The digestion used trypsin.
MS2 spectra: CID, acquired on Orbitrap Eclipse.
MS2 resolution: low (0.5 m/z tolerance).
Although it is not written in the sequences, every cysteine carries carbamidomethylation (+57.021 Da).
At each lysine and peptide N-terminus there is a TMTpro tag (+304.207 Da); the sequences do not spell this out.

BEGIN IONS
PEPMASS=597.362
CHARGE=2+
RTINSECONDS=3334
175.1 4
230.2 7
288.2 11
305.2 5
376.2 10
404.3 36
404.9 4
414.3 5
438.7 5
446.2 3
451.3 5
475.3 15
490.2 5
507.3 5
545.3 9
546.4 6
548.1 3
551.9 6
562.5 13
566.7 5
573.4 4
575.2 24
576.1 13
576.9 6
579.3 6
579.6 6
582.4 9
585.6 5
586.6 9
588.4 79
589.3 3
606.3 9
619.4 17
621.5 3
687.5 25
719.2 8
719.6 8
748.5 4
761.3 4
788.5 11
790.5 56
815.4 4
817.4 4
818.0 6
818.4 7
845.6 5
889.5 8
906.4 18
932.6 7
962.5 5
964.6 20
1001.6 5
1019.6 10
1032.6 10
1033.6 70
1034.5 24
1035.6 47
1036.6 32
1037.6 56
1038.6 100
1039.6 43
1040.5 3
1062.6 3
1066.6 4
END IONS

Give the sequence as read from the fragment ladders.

The 2+ precursor at m/z 597.362 corresponds to a neutral mass of 1192.709 Da.

y fragments, read from the C-terminus, starting with one water and one proton (19.018):
y1 175.1: +156.1 = R
y ion 507.3: +332.2 = a gap (residues unknown)
y ion 606.3: +99.0 = V
y ion 719.6: +113.3 = L/I
y ion 790.5: +70.9 = A
MH+ - last y ion: 403.2 = V with the terminal +304.21

b ions in order from the N-terminus, measured from a proton (1.007):
b1 404.3: +403.3 = V with the terminal +304.21
b2 475.3: +71.0 = A
b4 687.5: +212.2 = a gap that fits D + P, or L/I + V (order open)
b5 788.5: +101.0 = T
b6 845.6: +57.1 = G
b7 932.6: +87.0 = S
b8 1019.6: +87.0 = S
Gap from the last b ion to MH+ - H2O: 156.1 = R

The spectrum matches VAIVTGSSR, whose calculated mass is 1192.710 Da. Telling L from I takes more than these masses.

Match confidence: near certain
Peak assignments:
- 175.1: y1
- 376.2: a1
- 404.3: b1
- 475.3: b2
- 490.2: y5-NH3
- 507.3: y5
- 606.3: y6
- 687.5: b4
- 719.6: y7
- 788.5: b5
- 790.5: y8
- 845.6: b6
- 932.6: b7
- 1001.6: b8-H2O
- 1019.6: b8